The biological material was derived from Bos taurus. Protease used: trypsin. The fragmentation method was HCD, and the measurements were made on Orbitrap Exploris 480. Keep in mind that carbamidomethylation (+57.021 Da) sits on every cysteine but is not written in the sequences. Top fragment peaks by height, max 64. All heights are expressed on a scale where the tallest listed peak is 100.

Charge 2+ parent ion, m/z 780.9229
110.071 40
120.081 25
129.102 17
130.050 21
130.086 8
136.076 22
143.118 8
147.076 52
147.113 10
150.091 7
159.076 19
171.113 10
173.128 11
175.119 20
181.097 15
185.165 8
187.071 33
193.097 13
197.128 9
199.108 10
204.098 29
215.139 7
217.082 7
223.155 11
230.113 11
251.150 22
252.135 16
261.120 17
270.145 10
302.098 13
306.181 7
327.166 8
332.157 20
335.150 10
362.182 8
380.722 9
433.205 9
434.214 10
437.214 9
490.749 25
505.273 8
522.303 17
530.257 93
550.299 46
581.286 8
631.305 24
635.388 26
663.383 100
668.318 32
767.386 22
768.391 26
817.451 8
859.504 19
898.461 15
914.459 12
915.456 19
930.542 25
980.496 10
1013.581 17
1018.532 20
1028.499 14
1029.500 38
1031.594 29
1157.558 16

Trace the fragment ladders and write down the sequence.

The 2+ precursor ion, m/z 780.9229, has neutral mass 1559.831 Da.

y ions: C-terminus first, starting mass water plus a proton (19.018):
y1 147.076: +128.058 = Q
y2 204.098: +57.022 = G
y3 261.120: +57.022 = G
y4 332.157: +71.037 = A
y5 433.205: +101.048 = T
y6 530.257: +97.052 = P
y7 631.305: +101.048 = T
y 898.461: +267.156 = an unresolved gap
From the final y ion to the full peptide (MH+): 662.38 = an unresolved gap

b ions in order from the N-terminus, measured from a proton (1.007):
b2 251.150: +250.143 = a gap (could be H + L/I, in either order)
b 437.214: +186.064 = a gap (could be W, or A + D, or E + G, in either order)
b 550.299: +113.085 = L/I
b 663.383: +113.084 = L/I
b 859.504: +196.121 = a gap (could be P + V, in either order)
b 930.542: +71.038 = A
b 1031.594: +101.052 = T

Reading, N- to C-terminus: <gap 250.143><gap 186.064>LL<gap 196.121>ATPTAGGQ (unresolved stretches are given as masses). L stands for leucine or isoleucine, which have the same mass.

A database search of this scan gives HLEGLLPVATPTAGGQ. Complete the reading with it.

250.143: HL, 250.143 by calculation
186.064: EG, 186.064 by calculation
196.121: PV, 196.121 by calculation
Whole peptide: calculated 1559.831 Da, measured 1559.831.

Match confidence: very strong
Fragment ions:
* 147.076 = y1
* 204.098 = y2
* 261.120 = y3
* 332.157 = y4
* 433.205 = y5
* 530.257 = y6
* 631.305 = y7
* 898.461 = y10
* 251.150 = b2
* 437.214 = b4
* 550.299 = b5
* 663.383 = b6
* 859.504 = b8
* 930.542 = b9
* 1031.594 = b10
* 130.050 = y1-NH3
* 187.071 = y2-NH3
* 362.182 = b3-H2O
* 1013.581 = b10-H2O
* 223.155 = a2
* 522.303 = a5
* 635.388 = a6
* 143.118 = int GL-CO
* 171.113 = int GL
* 181.097 = int TP-H2O
* 197.128 = int PV
* 199.108 = int TP
* 230.113 = int TAG
* 252.135 = int ATP-H2O
* 270.145 = int ATP
* 327.166 = int PTAG
* 110.071 = imm(H)